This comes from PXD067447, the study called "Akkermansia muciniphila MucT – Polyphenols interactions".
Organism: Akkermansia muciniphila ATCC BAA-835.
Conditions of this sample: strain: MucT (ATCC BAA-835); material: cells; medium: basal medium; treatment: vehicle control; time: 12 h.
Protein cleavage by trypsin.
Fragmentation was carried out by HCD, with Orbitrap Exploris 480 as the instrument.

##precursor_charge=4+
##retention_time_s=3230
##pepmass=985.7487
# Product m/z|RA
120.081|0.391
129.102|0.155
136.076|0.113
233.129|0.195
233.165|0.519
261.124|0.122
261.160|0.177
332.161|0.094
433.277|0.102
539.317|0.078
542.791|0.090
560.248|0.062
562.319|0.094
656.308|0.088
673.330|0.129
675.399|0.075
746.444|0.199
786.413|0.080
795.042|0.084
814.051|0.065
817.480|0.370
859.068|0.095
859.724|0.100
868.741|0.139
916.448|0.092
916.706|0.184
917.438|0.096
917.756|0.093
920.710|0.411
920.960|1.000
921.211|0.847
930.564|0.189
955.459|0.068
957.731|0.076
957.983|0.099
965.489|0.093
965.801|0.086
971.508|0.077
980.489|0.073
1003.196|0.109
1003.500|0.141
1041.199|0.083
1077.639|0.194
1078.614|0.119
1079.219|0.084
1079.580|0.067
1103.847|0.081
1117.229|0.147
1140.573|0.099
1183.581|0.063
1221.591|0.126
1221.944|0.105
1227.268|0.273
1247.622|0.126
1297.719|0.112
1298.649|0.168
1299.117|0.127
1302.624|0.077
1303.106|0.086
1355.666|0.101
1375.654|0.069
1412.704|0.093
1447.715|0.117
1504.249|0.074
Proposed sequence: LFPYANNLLANLCAGSKEHEQEAEGYFLAALESAKK (confidence 90%)
Molecular formula: C177H271N45O55S
Bonds covered: 12 of 35
Order not shown by the fragments: L1-F2, P3-Y4, A5-L8, A10-E24, G25-Y26, S33-K36
Peak annotations:
y4+ 433.277
y5+ 562.319
y6+ 675.399
y7+ 746.444
y8+ 817.480
y9+ 930.564
y10+ 1077.639
y10++ 539.317
y12+ 1297.719
y27+++ 965.489
y28++ 1504.249
y32+++ 1140.573
y34+++ 1227.268
y34++++ 920.710
b2+ 261.160
y1-H2O+ 129.102
b8-NH3+ 916.448
a2+ 233.165
internal PYA 332.161
internal PYANN 560.248
internal PYANNL 673.330
imm(F) 120.081
imm(Y) 136.076
y34++++ iso1 920.960
y34++++ iso2 921.211